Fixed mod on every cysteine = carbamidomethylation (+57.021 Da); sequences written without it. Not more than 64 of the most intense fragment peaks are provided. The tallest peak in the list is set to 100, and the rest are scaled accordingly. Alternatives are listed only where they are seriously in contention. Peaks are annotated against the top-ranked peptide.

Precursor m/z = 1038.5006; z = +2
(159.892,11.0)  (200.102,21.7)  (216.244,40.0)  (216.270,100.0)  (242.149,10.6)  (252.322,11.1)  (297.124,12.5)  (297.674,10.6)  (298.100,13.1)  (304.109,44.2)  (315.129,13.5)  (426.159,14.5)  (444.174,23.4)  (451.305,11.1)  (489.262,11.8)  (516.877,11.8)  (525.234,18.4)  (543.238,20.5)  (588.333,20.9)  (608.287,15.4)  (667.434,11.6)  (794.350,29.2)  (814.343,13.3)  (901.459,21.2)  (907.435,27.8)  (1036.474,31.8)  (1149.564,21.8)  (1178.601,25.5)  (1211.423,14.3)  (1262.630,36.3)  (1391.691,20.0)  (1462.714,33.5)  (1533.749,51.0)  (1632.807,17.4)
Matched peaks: 608.287 = y6, 794.350 = y8 +AD, 907.435 = y9 +I, 1036.474 = y10 +E, 1149.564 = y11 +L, 1262.630 = y12 +I, 1391.691 = y13 +E, 1462.714 = y14 +A, 1533.749 = y15 +A, 1632.807 = y16 +V, 444.174 = b4, 543.238 = b5 +V, 814.343 = b8 +AAE, 298.100 = b3-H2O, 426.159 = b4-H2O, 525.234 = b5-H2O, 200.102 = AQ internal, 242.149 = VAA internal, 315.129 = DAQ internal
First choice: EDAQVAAEILEIADTTSGDK (prob. 99%)
Modified residues: none; Monoisotopic mass: 2074.9906 Da; Share of listed intensity explained: 55%; From protein: Annexin A6 (ANXA6, P79134); Stretches of unproven order: E1-Q4, A13-D14, T15-K20

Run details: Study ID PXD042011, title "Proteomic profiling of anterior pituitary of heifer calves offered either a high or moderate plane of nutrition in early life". Derived from Bos taurus. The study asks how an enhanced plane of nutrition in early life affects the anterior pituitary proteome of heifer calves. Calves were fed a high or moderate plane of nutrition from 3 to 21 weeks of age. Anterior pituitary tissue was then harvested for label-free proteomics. Conditions of this sample: material: anterior pituitary; treatment: high plane of nutrition; time: 21 weeks of age. Digestion enzyme: trypsin. Instrument: Q Exactive HF; fragmentation: HCD.